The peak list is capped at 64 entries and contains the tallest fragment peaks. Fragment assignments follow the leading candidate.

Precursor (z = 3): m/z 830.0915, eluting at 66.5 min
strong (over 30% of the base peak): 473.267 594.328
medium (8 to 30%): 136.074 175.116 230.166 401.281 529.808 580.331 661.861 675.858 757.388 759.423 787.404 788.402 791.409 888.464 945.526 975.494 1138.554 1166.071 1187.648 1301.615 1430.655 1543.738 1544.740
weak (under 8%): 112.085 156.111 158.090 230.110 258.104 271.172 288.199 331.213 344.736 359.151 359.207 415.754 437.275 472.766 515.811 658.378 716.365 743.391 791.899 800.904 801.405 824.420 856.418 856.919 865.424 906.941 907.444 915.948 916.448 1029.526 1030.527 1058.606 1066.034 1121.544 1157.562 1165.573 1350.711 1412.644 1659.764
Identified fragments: {"175.116": "y1 +R", "288.199": "y2 +L", "401.281": "y3 +L", "658.378": "y5 +QE", "759.423": "y6 +T", "888.464": "y7 +E", "975.494": "y8 +S", "1138.554": "y9 +Y", "1301.615": "y10 +Y", "1430.655": "y11 +E", "1543.738": "y12 +I", "359.207": "b1 +[+229.1629]-E", "415.754": "b3^2+ +K[+229.1629]N", "945.526": "b4 +D", "473.267": "b4^2+", "1058.606": "b5 +I", "529.808": "b5^2+", "1187.648": "b6 +E", "594.328": "b6^2+", "1350.711": "b7 +Y", "675.858": "b7^2+", "757.388": "b8^2+ +Y", "800.904": "b9^2+ +S", "865.424": "b10^2+ +E", "915.948": "b11^2+ +T", "158.090": "y1-NH3", "271.172": "y2-NH3", "1412.644": "y11-H2O", "791.899": "b9-H2O^2+", "856.418": "b10-H2O^2+", "856.919": "b10-NH3^2+", "906.941": "b11-H2O^2+", "331.213": "a1", "824.420": "precursor-NH3^3+", "230.110": "internal-TQ", "258.104": "internal-QE", "359.151": "internal-ETQ", "112.085": "imm(R-NH3)", "136.074": "imm(Y)", "230.166": "tag ion", "801.405": "b9^2+ 13C", "907.444": "b11-H2O^2+ 13C", "916.448": "b11^2+ 13C", "1544.740": "y12 13C"}
Suggested sequence: [+229.1629]-EK[+229.1629]NDIEYYSETQELLR
Probability: 0.99
Calculated monoisotopic mass: 2487.2899 Da
Share of listed intensity explained: 81%
Bond coverage: 13 of 15
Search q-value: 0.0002
From protein: Ubiquitin carboxyl-terminal hydrolase CYLD (Cyld, Q80TQ2)
Position in protein: 622-637
Protein's organism: Mus musculus
Observed mass: 2487.253 Da
Residues the ladder does not order: K2-N3, Q12-E13

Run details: Taxon: Mus musculus. Experimental condition: run type: fraction series; material: striatum; mixed conditions: vehicle + L-dopa and sitagliptin + L-dopa; fraction: fraction 07. Enzyme used for proteolysis: trypsin. Instrument: Orbitrap Exploris 240 (fragmentation by HCD).